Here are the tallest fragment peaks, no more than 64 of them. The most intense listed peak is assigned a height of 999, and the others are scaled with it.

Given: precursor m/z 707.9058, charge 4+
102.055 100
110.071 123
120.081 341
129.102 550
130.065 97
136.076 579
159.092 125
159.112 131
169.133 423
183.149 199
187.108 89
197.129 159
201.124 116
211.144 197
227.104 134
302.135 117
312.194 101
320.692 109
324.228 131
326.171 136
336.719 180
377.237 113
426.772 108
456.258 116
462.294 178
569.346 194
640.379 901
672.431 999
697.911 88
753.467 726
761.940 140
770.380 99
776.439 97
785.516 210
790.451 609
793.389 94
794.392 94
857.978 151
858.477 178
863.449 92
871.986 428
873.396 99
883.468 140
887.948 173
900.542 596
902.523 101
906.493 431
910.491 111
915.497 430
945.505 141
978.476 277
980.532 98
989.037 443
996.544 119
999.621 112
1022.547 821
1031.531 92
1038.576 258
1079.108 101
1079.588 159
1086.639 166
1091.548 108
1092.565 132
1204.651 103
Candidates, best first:
#1 RAEVLAIVSALRDQGYSVDLPLTLTK: 99%
Modifications: none
Intensity explained: 72%
Cleavages seen: 14 of 25
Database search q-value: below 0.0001
Protein match: Histidine--tRNA ligase (Amuc_1397, B2UKU8)
Taxon: Akkermansia muciniphila
Neutral mass: 2827.594 Da
Ion assignments: 672.431: y6, 640.379: b6, 1022.547: b19²⁺, 753.467: b7, 790.451: b15²⁺, 900.542: y8, 136.076: immonium Y, 129.102: y1-H2O, 989.037: y18²⁺, 906.493: b17-H2O²⁺, 915.497: b17²⁺, 871.986: b16²⁺, 1038.576: y19²⁺, 785.516: y7, 183.149: internal LP-CO, 211.144: internal LP, 569.346: b5, 336.719: y6²⁺, 462.294: y4, 1086.639: y10, 761.940: b14²⁺, 326.171: internal DLP, 324.228: internal LPL, 159.112: internal VS-CO, 302.135: internal SVD, 456.258: b4, 377.237: b7²⁺, 999.621: y9, 320.692: b6²⁺, 426.772: b8²⁺, 312.194: internal PLT, 102.055: immonium E, 980.532: y18-NH3²⁺, 187.108: internal VS, 697.911: b13²⁺

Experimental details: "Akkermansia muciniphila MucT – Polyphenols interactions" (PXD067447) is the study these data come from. Organism(s): Akkermansia muciniphila ATCC BAA-835. For digestion, trypsin was used. MS instrument: Orbitrap Exploris 480 | fragmentation: HCD.